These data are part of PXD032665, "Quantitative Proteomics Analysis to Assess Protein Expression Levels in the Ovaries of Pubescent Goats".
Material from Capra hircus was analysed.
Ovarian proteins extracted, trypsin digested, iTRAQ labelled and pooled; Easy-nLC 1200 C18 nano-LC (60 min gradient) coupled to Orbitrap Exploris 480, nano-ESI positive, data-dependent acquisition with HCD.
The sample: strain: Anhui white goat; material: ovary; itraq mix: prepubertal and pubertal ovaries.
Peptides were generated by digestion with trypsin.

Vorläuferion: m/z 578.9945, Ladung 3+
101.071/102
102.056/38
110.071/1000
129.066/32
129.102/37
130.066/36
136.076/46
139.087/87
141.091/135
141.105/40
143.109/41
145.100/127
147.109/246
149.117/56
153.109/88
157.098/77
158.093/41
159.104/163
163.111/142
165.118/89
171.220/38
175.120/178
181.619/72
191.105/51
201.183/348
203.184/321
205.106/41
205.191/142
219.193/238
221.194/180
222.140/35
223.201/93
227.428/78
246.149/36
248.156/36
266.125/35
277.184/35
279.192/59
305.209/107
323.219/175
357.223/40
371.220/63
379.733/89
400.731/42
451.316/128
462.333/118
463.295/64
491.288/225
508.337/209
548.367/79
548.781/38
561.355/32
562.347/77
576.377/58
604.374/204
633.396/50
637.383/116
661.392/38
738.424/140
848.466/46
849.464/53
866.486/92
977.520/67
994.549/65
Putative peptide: [iTRAQ8plex]-WLHQQTE[Carbamidomethyl]K[iTRAQ8plex]
Est. probability: 0.90
Chemical formula: C64[13C]14H123N21[15N]2O21
Error: -3.3 ppm
Matched intensity: 36%
Cleavages seen: 7 of 7
Neutral mass: 1733.962 Da
Residues the ladder does not order: none
Annotation: 451.316: y1 | 637.383: y2 | 738.424: y3 | 866.486: y4 | 994.549: y5 | 491.288: b1 | 604.374: b2 | 371.220: b3^2 | 848.466: y4-H2O | 849.464: y4-NH3 | 977.520: y5-NH3 | 463.295: a1 | 576.377: a2 | 101.071: Q immonium | 110.071: H immonium | 305.209: intact tag